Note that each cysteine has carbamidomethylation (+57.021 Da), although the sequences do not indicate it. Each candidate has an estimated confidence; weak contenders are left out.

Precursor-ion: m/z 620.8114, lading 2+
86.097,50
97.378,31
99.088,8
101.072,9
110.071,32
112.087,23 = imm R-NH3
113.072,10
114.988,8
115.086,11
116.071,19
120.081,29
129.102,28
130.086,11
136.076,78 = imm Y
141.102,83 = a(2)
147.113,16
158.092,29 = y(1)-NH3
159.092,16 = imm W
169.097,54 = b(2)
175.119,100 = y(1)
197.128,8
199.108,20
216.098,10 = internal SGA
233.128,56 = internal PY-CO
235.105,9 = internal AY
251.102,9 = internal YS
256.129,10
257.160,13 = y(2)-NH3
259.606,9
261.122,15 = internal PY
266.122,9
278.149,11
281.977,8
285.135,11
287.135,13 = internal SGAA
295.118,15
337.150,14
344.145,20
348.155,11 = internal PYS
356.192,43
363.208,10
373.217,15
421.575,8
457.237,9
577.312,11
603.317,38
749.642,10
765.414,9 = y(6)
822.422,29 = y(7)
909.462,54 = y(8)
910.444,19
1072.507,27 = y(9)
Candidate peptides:
  APYSGAAYWVR | almost certain, 99%
PTMs: none | Theoretical neutral mass: 1239.6037 Da | Error: +3.7 ppm | Share of listed intensity explained: 53% | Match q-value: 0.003 | Measured neutral mass: 1239.608 Da | Stretches of unproven order: A1-P2, A6-V10

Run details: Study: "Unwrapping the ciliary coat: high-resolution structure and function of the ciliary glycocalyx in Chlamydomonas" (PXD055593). The biological material was derived from Chlamydomonas reinhardtii. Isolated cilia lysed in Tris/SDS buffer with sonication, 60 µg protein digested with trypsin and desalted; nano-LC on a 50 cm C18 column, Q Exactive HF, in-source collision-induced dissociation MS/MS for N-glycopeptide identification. Conditions of this sample: strain: M32; genotype: wild type; material: isolated cilia. The digesting enzyme was trypsin. For these measurements the instrument was Q Exactive HF and fragmentation was done by HCD.